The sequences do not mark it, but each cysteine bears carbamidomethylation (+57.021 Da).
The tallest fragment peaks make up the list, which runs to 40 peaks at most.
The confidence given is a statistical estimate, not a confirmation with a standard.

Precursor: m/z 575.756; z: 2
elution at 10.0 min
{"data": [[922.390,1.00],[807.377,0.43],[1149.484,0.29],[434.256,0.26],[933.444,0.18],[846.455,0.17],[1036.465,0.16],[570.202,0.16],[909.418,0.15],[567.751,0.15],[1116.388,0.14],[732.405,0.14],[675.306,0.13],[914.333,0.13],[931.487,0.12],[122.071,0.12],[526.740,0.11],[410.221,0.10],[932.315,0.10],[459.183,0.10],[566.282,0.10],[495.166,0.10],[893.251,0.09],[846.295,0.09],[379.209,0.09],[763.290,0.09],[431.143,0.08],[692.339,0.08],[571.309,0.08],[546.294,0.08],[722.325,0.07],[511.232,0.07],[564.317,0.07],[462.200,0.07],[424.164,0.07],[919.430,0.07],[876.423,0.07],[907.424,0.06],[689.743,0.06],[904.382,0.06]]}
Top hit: EVDDEEVTSK 99%
Elemental formula: C46H75N11O23; Calculated monoisotopic mass: 1149.5037 Da; Matched intensity: 31%; Bonds covered: 4 of 9; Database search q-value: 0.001; Source protein: Endoplasmic reticulum lectin (PDIGIT_LOCUS5124, A0A9W4XP12); Organism: Periconia digitata; Residues the ladder does not order: V7-K10
Fragment assignments:
434.26 → y4
511.23 → y9++
570.20 → b5-H2O
675.31 → y6-NH3
692.34 → y6
904.38 → y8-H2O
922.39 → y8

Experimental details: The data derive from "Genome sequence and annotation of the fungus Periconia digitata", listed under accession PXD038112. The sample analysed here came from Periconia digitata. Sample details: strain: Y3 (CNCM I-4278); material: mycelium. The digest was prepared with trypsin. Mass spectrometer: timsTOF Pro.